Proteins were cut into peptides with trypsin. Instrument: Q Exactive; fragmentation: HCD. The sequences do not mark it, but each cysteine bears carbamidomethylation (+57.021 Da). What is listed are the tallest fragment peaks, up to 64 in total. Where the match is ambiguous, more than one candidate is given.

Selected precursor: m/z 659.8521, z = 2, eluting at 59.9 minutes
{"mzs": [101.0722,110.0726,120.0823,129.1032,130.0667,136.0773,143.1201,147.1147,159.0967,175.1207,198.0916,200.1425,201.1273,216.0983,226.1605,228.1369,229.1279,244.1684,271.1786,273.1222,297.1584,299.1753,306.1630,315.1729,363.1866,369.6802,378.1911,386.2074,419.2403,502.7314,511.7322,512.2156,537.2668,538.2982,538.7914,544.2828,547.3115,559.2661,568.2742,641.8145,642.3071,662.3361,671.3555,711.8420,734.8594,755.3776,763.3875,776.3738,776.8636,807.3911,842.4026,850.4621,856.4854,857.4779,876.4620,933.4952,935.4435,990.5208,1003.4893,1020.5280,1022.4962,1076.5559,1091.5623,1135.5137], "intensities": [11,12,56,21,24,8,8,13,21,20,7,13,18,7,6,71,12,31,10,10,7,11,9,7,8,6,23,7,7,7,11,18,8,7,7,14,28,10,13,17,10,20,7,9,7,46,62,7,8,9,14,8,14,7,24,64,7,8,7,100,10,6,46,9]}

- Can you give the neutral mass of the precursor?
  The neutral mass is 1317.690 Da, from (m/z − 1.00728) × 2.

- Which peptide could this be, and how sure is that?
  GGIASGLTDQLMR
Certainty: 0.99

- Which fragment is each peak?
  175.1207: y1, 306.1630: y2, 547.3115: y4, 662.3361: y5, 763.3875: y6, 876.4620: y7, 933.4952: y8, 1020.5280: y9, 1091.5623: y10, 228.1369: b3, 299.1753: b4, 386.2074: b5, 1003.4893: y9-NH3, 538.2982: b7-H2O, 200.1425: a3, 271.1786: a4, 198.0916: ASG-H2O internal, 216.0983: ASG internal, 101.0722: Q immonium